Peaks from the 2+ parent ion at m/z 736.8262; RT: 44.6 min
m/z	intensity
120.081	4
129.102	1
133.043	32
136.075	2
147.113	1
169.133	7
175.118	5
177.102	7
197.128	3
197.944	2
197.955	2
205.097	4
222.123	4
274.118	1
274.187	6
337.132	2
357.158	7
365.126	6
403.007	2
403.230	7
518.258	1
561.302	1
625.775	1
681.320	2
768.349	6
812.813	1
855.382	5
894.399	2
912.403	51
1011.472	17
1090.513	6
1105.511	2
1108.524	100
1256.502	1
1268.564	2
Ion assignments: 120.081: imm. F | 133.043: imm. C(cam) | 136.075: imm. Y | 169.133: internal-PV-CO | 175.118: y(1) | 177.102: a(2) | 197.128: internal-PV | 205.097: b(2) | 274.187: y(2) | 337.132: a(3) | 357.158: internal-C(+57.02)PV | 365.126: b(3) | 403.230: y(3) | 518.258: y(4) | 625.775: y(11)-H2O^2 | 681.320: y(5) | 768.349: y(6) | 855.382: y(7) | 894.399: y(8)-H2O | 912.403: y(8) | 1011.472: y(9) | 1090.513: y(10)-H2O | 1108.524: y(10) | 1268.564: y(11)
Candidate peptides:
1. GFC(+57.02)PVGSSYDEVR, 99%
Formula: C63H93N17O22S
Precursor error: -1.6 ppm
Bond coverage: 11 of 12
Species: Schistosoma mansoni

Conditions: Source organism: Schistosoma mansoni. Recorded for this sample: material: esophageal fragment of adult worm; time: adult, 45 days after mouse infection. Enzymatic digestion was performed using trypsin. Run on Q Exactive HF.